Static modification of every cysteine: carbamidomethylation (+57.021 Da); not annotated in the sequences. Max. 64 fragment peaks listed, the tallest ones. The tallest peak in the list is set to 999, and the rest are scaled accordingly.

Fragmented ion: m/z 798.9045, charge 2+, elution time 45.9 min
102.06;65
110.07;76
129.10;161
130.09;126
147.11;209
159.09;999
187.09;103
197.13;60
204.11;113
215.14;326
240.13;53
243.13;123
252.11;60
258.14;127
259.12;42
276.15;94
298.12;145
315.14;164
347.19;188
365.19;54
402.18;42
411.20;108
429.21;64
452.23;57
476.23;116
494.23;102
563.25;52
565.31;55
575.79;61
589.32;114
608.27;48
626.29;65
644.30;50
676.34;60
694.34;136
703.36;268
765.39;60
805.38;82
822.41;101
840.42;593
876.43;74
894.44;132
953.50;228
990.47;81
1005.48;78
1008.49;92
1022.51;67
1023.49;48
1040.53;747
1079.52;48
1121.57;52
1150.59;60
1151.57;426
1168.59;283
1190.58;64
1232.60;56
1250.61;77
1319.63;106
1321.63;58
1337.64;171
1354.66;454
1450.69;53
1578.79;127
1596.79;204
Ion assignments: y1+ = 147.11; y2+ = 276.15; y3+ = 347.19; y4+ = 476.23; y5+ = 589.32; y6+ = 703.36; y7+ = 840.42; y8+ = 953.50; y9+ = 1040.53; y10+ = 1168.59; y11+ = 1354.66; b2+ = 243.13; b3+ = 429.21; b5+ = 644.30; b7+ = 894.44; b8+ = 1008.49; b9+ = 1121.57; b10+ = 1250.61; b12+ = 1450.69; y1-H2O+ = 129.10; y1-NH3+ = 130.09; y2-H2O+ = 258.14; y7-H2O+ = 822.41; y10-NH3+ = 1151.57; y10-H2O++ = 575.79; y11-NH3+ = 1337.64; b3-H2O+ = 411.20; b5-H2O+ = 626.29; b7-H2O+ = 876.43; b8-H2O+ = 990.47; b10-H2O+ = 1232.60; a1+ = 102.06; a2+ = 215.14; parent+ = 1596.79; internal HN = 252.11; internal WQ = 315.14; internal IHN = 365.19; internal WQS = 402.18; internal SIHN = 452.23; internal HNLE = 494.23; Imm-H = 110.07; Imm-W = 159.09
Best candidate: ELWQSIHNLEAEK (99%)
Mods: none; Monoisotopic mass: 1595.7944 Da; Cleavages seen: 11 of 12; Precursor neutral mass: 1595.794 Da; Order not shown by the fragments: E1-L2

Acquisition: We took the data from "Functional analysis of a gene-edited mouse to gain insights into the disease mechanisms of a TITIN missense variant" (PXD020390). The material is from Mus musculus. The study characterises a CRISPR-edited mouse carrying the titin A178D missense variant, which is linked to non-compaction and dilated cardiomyopathy, to find the disease mechanism. Unsupervised proteomics compared hearts from wild-type and homozygous A178D littermates, with the myofilament and cytoplasmic protein fractions analysed separately. Heart proteins fractionated into myofilament and cytoplasmic fractions; digestion on S-Trap 96-well plates following the manufacturer's protocol; LC-MS/MS on a Q Exactive. Sample details: material: heart. Proteolytic enzyme: trypsin. Mass spectrometer used: Q Exactive.